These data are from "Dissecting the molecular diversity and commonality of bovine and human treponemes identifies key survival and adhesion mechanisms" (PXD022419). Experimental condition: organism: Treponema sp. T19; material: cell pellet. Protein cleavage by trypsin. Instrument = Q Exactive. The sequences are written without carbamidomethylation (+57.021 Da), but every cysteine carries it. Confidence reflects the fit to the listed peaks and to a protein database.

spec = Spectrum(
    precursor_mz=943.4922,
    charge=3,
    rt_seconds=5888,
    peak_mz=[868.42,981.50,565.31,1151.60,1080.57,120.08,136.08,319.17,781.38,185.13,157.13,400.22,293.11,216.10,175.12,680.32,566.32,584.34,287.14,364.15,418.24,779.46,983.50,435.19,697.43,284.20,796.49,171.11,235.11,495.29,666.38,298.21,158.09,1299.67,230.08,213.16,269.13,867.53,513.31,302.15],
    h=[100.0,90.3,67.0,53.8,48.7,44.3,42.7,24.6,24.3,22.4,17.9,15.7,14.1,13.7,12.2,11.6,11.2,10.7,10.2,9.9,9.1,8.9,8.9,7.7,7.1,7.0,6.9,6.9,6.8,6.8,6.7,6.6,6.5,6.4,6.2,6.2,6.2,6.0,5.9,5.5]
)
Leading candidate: ALINTALVAAYEADNFAVLSTDFVGSR
Assignment confidence: near certain
Not ruled out: none
PTMs: none
Monoisotopic mass: 2827.4392 Da
Precursor mass error: +5.5 ppm
Cleavages seen: 16 of 26
Measured neutral mass: 2827.455 Da
Peak annotations:
imm F	120.08
imm Y	136.08
a2	157.13
y1-NH3	158.09
internal-VA	171.11
y1	175.12
b2	185.13
internal-LV	213.16
internal-NT	216.10
internal-DN	230.08
internal-AY	235.11
internal-NTA-H2O	269.13
internal-ALV	284.20
internal-NTA	287.14
internal-YE	293.11
b3	298.21
y3-NH3	302.15
y3	319.17
internal-AYE	364.15
internal-INTA	400.22
y4	418.24
internal-AAYE	435.19
b5-H2O	495.29
b5	513.31
y5	565.31
b6	584.34
b7	697.43
b8-NH3	779.46
y7	781.38
b8	796.49
b9	867.53
y8	868.42
y9	981.50
y10	1080.57
y11	1151.60